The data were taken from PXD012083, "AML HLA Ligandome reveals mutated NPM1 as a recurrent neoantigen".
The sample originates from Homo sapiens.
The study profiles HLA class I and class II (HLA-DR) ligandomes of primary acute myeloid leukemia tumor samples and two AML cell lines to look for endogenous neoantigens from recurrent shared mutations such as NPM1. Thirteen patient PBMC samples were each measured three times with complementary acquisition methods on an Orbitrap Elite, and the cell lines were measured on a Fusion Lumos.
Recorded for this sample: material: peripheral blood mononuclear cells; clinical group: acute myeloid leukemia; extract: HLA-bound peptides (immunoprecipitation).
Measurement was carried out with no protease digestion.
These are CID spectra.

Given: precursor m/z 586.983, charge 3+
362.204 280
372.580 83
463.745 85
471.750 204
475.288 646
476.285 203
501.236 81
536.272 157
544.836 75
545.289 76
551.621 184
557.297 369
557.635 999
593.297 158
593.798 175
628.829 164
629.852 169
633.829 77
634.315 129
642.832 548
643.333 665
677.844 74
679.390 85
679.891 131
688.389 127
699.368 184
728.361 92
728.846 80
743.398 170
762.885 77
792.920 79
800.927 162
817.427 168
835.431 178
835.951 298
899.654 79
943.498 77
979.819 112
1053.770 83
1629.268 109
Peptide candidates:
- SADQVTRALENVLSGKA, probability 0.99
Monoisotopic mass: 1757.9272 Da
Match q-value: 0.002
From protein: NADH dehydrogenase [ubiquinone] 1 alpha subcomplex subunit 2 (NDUFA2, O43678)
Observed mass: 1757.927 Da
Peak annotations: 643.33 is b(12)²⁺ iso1, 475.29 is y(5), 642.83 is b(12)²⁺, 362.20 is y(4), 471.75 is b(9)²⁺, 699.37 is b(13)²⁺, 835.43 is b(16)²⁺, 593.80 is b(11)²⁺ iso1, 629.85 is y(12)²⁺, 817.43 is y(8), 800.93 is y(15)²⁺, 593.30 is b(11)²⁺, 536.27 is b(10)²⁺, 679.89 is y(13)²⁺ iso1, 634.32 is b(12)-NH3²⁺, 688.39 is y(7), 679.39 is y(13)²⁺, 501.24 is b(5), 633.83 is b(12)-H2O²⁺, 762.89 is b(15)-NH3²⁺